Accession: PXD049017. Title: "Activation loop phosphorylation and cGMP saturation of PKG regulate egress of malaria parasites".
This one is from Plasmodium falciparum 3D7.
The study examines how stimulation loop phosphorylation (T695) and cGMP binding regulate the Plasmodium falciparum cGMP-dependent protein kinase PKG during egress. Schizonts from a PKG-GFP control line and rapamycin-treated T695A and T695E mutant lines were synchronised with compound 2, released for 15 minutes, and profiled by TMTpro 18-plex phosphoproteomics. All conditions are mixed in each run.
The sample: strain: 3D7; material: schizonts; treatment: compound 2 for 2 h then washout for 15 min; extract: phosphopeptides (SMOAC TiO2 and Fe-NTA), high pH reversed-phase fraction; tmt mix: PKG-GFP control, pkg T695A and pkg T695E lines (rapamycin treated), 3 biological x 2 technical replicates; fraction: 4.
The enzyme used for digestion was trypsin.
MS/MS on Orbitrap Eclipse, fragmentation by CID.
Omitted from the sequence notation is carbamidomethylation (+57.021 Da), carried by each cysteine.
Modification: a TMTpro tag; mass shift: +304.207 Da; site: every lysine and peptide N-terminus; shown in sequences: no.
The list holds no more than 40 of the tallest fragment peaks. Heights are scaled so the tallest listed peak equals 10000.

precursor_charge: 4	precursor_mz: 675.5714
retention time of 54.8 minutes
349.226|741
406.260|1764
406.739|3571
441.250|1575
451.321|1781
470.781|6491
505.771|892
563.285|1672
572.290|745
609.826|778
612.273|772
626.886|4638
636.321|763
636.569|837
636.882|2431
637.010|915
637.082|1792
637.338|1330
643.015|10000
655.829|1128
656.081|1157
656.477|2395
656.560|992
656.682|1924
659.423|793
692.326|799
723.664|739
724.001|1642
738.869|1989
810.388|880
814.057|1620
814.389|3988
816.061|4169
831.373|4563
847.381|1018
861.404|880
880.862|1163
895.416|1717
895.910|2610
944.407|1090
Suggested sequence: RVHDS(ph)EDEEYDEFGRK [99%]
Chemical formula: C100[13C]14H174N27[15N]4O42P | Monoisotopic mass: 2698.2521 Da | Error: +1.6 ppm | Share of listed intensity explained: 41% | Bond coverage: 7 of 15 | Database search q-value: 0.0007 | Source protein: Zinc finger Ran-binding domain-containing protein 2 (PF3D7_0408300, Q9U0K3) | Location: 113-128 | Residues whose order the peaks leave open: R1-H3, S5-D7, Y10-D11, F13-R15
Labelled peaks:
- 349.226: b3++
- 406.260: y4++
- 406.739: b4++
- 441.250: b5-H3PO4++
- 451.321: y1
- 470.781: y5++
- 505.771: b6-H3PO4++
- 563.285: b7-H3PO4++
- 609.826: y7++
- 612.273: b7++
- 692.326: b9-H3PO4++
- 738.869: y9++
- 831.373: b11-H3PO4++
- 895.416: y12-H3PO4++
- 895.910: y12-H3PO4++ isotope
- 944.407: y12++